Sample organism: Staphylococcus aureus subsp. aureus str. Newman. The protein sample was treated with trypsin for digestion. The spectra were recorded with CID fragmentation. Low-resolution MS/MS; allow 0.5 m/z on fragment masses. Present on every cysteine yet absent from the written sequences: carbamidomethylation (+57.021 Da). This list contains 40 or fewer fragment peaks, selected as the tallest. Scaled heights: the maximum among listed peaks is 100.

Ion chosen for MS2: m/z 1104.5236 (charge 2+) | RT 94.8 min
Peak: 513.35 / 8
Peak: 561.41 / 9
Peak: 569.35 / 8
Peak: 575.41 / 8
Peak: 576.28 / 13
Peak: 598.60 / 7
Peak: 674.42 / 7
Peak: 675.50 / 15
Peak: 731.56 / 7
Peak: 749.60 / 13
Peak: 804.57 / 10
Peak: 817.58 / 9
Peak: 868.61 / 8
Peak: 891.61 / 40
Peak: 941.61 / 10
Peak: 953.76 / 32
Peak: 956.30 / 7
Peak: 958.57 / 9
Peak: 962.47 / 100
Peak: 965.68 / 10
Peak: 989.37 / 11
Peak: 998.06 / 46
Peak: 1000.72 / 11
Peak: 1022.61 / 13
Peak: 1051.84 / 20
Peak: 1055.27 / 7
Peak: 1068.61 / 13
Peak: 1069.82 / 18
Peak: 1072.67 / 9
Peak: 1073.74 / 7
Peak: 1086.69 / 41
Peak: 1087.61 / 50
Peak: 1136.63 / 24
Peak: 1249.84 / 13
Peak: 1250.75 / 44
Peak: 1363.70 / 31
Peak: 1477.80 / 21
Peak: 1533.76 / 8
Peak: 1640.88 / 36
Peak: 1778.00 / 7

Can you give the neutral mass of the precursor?
2207.033 Da. Working: subtract the proton mass 1.00728 from the m/z, then multiply by 2.

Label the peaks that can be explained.
y4	561.41
y5 +N	675.50
y6 +E	804.57
y7 +S	891.61
y8 +M	1022.61
y9 +N	1136.63
y10 +N	1250.75
y11 +I	1363.70
y12 +N	1477.80
y13 +Y	1640.88
y16++ +PSV	962.47
y17++ +A	998.06
y18++ +N	1055.27
b7	731.56
b9 +NI	958.57
b10 +N	1072.67
b14	1533.76
y16-H2O++	953.76
y17-H2O++	989.37
b9-NH3	941.61
b16-NH3	1778.00
a8	817.58
b10 isotope	1073.74

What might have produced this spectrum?
VNAPSVYNINNMSENFTQR(+10.01) [very strong, 99%]